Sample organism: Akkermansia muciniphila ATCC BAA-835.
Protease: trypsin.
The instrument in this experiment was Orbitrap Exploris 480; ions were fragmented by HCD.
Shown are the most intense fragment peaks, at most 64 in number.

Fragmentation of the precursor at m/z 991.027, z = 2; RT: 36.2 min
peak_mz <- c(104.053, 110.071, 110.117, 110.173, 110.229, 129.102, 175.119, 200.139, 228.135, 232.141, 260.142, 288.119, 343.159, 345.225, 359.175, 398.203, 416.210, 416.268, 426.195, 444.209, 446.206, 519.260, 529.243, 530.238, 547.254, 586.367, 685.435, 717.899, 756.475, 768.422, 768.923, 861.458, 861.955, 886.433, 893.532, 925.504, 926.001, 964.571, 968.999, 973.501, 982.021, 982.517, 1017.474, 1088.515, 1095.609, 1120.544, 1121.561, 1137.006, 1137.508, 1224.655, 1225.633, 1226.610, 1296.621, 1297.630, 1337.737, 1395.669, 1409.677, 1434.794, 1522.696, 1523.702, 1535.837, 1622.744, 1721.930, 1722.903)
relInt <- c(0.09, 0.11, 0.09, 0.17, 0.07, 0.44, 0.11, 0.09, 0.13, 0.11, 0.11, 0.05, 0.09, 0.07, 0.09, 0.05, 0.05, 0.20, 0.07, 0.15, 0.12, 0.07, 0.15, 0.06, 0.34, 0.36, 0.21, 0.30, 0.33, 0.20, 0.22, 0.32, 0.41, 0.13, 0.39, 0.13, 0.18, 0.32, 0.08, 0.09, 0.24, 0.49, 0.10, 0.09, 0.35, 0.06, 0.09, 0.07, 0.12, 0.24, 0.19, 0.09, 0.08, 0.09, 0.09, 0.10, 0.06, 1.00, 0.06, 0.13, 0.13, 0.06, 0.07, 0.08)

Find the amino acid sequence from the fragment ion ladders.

Since the precursor at m/z 991.027 has charge 2+, its neutral mass is 1980.039 Da.

y series, C-terminal residue first, counted from water plus a proton (19.018):
y1 175.119: +156.101 = R
y2 232.141: +57.022 = G
y3 345.225: +113.084 = L/I
y ion 586.367: +241.142 = a gap consistent with L/I + Q
y ion 685.435: +99.068 = V
y ion 756.475: +71.040 = A
y ion 893.532: +137.057 = H
y ion 964.571: +71.039 = A
y ion 1095.609: +131.038 = M
y ion 1224.655: +129.046 = E
y ion 1337.737: +113.082 = L/I
y ion 1434.794: +97.057 = P
y ion 1535.837: +101.043 = T
Intact peptide (MH+) less the final y ion: 445.21 = a stretch that the mass alone does not identify

b ladder, read from the N-terminal end, beginning with a proton (1.007):
b2 260.142: +259.135 = a gap consistent with K + M
b ion 446.206: +186.064 = a gap consistent with W, or A + D, or E + G
b ion 547.254: +101.048 = T
b ion 886.433: +339.179 = a stretch that the mass alone does not identify
b ion 1017.474: +131.041 = M
b ion 1088.515: +71.041 = A
b ion 1296.621: +208.106 = a gap consistent with A + H

Partial sequence: (259.135 Da)(186.064 Da)TPLEMAHAV(241.142 Da)LGR. L stands for leucine or isoleucine, which have the same mass.

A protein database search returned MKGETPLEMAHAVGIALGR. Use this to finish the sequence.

Gap 259.135 -> MK (259.135)
Gap 186.064 -> GE (186.064)
Gap 241.142 -> GIA (241.143)
Calculated mass 1980.028 Da; observed 1980.039 Da.

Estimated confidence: very high, 99%
Explained peaks:
  104.05 Imm-M
  110.07 Imm-H
  175.12 y_1
  228.14 int. AVG
  232.14 y_2
  260.14 b_2
  288.12 int. GET
  345.23 y_3
  446.21 b_4
  519.26 a_5
  529.24 b_5-H2O
  547.25 b_5
  586.37 y_6
  685.44 y_7
  717.90 y_14^2
  756.48 y_8
  768.42 y_15^2
  768.92 y_15^2 iso1
  861.46 y_17^2
  861.96 y_17^2 iso1
  886.43 b_8
  893.53 y_9
  925.50 y_18^2
  926.00 y_18^2 iso1
  964.57 y_10
  982.02 precursor-H2O^2
  982.52 precursor-NH3^2
  1017.47 b_9
  1088.52 b_10
  1095.61 y_11
  1224.66 y_12
  1296.62 b_12
  1297.63 b_12 iso1
  1337.74 y_13
  1395.67 b_13
  1434.79 y_14
  1535.84 y_15